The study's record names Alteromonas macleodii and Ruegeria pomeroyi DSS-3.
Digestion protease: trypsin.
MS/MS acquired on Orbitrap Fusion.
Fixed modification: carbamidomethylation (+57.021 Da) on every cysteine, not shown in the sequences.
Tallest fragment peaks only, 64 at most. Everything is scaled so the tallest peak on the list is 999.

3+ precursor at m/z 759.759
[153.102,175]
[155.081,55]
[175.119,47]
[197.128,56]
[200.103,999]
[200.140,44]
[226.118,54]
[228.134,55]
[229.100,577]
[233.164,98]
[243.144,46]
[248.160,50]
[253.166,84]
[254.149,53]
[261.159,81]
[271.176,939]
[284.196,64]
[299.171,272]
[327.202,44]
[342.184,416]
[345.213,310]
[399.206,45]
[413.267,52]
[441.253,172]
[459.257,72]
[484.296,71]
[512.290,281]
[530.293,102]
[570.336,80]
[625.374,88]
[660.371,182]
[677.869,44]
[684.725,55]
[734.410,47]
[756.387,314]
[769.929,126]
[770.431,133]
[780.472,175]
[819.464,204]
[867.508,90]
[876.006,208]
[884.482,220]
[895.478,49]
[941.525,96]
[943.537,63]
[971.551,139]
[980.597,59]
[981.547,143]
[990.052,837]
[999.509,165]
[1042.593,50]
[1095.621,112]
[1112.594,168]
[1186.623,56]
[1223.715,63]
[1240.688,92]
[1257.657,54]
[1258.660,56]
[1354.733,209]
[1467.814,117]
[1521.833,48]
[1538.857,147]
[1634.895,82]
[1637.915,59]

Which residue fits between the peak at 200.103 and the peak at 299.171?
Delta = 99.068; match: valine (V) (residue mass 99.068).

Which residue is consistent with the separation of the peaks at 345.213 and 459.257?
Between the peaks lies a gap of 114.044, matching asparagine (N), for which the residue mass is 114.043.

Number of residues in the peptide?
The peptide has 22 residues.

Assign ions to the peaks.
int VP = 197.128 | b3 = 200.103 | int IN-CO = 200.140 | int IN = 228.134 | int PM = 229.100 | int NK = 243.144 | y2 = 248.160 | int GVP = 254.149 | a4 = 271.176 | int IVA = 284.196 | b4 = 299.171 | y3-H2O = 327.202 | int PMI = 342.184 | y3 = 345.213 | int VPMI = 441.253 | y4 = 459.257 | int PMIVA = 512.290 | y5 = 530.293 | int PMIVAI = 625.374 | y12++ = 677.869 | y13++ = 734.410 | y7 = 756.387 | y14++ = 769.929 | y14++ iso1 = 770.431 | y15++ = 819.464 | y16++ = 876.006 | y8 = 884.482 | y17++ = 941.525 | y18-NH3++ = 981.547 | y18++ = 990.052 | y9 = 999.509 | y10 = 1112.594 | y11 = 1240.688 | y12 = 1354.733 | y13 = 1467.814 | y14-NH3 = 1521.833 | y14 = 1538.857 | y15 = 1637.915

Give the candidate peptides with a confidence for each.
AAGVPMIVAINKIDKPEANPTK - 99%